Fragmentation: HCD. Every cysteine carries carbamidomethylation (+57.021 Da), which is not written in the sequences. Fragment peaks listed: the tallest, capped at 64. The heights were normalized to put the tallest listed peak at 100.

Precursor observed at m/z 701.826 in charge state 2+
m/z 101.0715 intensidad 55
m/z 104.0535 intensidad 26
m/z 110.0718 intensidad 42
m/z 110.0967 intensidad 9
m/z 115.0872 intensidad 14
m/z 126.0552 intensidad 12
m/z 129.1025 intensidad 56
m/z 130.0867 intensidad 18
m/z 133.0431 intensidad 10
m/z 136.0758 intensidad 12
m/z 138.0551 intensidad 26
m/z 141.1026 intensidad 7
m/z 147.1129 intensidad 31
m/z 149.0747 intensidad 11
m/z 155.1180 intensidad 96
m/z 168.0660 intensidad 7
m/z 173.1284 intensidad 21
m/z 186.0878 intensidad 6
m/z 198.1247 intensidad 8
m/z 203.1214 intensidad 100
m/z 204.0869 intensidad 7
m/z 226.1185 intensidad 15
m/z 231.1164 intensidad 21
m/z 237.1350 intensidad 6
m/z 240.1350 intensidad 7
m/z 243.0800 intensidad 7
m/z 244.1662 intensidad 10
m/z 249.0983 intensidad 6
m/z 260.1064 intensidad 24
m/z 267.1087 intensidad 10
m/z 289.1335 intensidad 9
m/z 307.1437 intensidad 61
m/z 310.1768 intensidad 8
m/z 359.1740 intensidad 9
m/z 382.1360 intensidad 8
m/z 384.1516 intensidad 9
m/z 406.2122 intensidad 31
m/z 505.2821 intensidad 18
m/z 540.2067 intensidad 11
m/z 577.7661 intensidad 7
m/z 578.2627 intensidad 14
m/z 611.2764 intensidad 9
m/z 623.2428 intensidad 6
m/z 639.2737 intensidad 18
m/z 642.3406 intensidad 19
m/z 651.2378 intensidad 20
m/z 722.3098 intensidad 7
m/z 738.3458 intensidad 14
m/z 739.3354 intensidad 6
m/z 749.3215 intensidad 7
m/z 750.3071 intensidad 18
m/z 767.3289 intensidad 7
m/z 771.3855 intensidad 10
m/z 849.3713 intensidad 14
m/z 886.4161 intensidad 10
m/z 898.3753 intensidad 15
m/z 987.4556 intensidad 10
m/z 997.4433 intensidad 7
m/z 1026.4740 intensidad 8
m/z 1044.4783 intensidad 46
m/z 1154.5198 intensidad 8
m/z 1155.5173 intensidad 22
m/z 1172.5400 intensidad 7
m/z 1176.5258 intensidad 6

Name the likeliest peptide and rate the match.
VMQGTDEHVVCK
Est. probability: 0.99

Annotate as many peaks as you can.
101.0715 -> imm(Q), 104.0535 -> imm(M), 110.0718 -> imm(H), 129.1025 -> y1-H2O, 130.0867 -> y1-NH3, 133.0431 -> imm(C(cam)), 147.1129 -> y1, 186.0878 -> int(QG), 203.1214 -> a2, 231.1164 -> b2, 237.1350 -> int(HV), 249.0983 -> int(EH-H2O), 260.1064 -> int(MQ), 267.1087 -> int(EH), 289.1335 -> y2-H2O, 307.1437 -> y2, 359.1740 -> b3, 382.1360 -> int(DEH), 406.2122 -> y3, 505.2821 -> y4, 577.7661 -> y10-H2O^2+, 578.2627 -> y10-NH3^2+, 642.3406 -> y5, 771.3855 -> y6, 886.4161 -> y7, 898.3753 -> b8, 987.4556 -> y8, 997.4433 -> b9, 1026.4740 -> y9-H2O, 1044.4783 -> y9, 1154.5198 -> y10-H2O, 1155.5173 -> y10-NH3, 1172.5400 -> y10

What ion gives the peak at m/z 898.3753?
The ion b8 accounts for m/z 898.3753: the first 8 residues (VMQGTDEH), charge 1+.

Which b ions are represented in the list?
b2, b3, b8 and b9.

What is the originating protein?
Immunoglobulin heavy constant mu (IGHM, P01871), residues 78 to 89.

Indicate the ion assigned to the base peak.
At m/z 203.1214 the ion is a2, which denotes the first 2 residues (VM), charge 1+, minus CO.